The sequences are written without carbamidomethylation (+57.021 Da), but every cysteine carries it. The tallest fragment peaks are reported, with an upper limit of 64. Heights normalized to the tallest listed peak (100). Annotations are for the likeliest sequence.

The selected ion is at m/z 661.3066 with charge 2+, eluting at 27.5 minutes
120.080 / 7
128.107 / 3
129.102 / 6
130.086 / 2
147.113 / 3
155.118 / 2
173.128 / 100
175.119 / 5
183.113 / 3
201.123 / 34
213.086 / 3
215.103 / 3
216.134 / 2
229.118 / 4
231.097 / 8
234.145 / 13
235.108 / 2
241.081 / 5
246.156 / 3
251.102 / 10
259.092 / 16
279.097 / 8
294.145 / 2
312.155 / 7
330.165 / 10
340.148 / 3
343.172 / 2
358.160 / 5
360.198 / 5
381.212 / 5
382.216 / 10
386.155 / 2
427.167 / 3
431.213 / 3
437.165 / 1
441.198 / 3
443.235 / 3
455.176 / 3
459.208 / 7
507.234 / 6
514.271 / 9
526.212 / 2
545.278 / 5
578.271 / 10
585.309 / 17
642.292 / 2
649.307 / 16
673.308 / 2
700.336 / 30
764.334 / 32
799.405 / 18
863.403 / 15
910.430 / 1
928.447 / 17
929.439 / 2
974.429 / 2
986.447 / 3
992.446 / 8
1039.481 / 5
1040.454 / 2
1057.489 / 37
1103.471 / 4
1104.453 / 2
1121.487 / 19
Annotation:
175.119  y1 +R
246.156  y2 +A
360.198  y3 +N
507.234  y4 +M(ox)
578.271  y5 +A
649.307  y6 +A
764.334  y7 +D
863.403  y8 +V
992.446  y9 +E
1121.487  y10 +E
201.123  b2 +TV
330.165  b3 +E
459.208  b4 +E
673.308  b6 +VD
343.172  y3-NH3
443.235  y4-CH4SO
514.271  y5-CH4SO
585.309  y6-CH4SO
700.336  y7-CH4SO
799.405  y8-CH4SO
928.447  y9-CH4SO
974.429  y9-H2O
1057.489  y10-CH4SO
1103.471  y10-H2O
1104.453  y10-NH3
183.113  b2-H2O
312.155  b3-H2O
441.198  b4-H2O
173.128  a2
431.213  a4
215.103  VD internal
229.118  VE internal
231.097  EE-CO internal
241.081  EE-H2O internal
259.092  EE internal
340.148  VEE-H2O internal
358.160  VEE internal
Putative peptide: TVEEVDAAM(ox)NAR
Chance of being right: 0.99
Also possible: none
Modified residues: oxidation on M9; Theoretical neutral mass: 1320.5980 Da; Error: +0.5 ppm; Share of listed intensity explained: 81%; Residues the ladder does not order: T1-V2

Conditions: The sample derives from Homo sapiens. Experimental condition: clinical group: histologically normal; time: adult; material: B cells; extract: basic reversed-phase peptide fractionation; method: basic reversed-phase fractionation, LTQ Orbitrap Elite; fraction: 19. The experiment used HCD for fragmentation.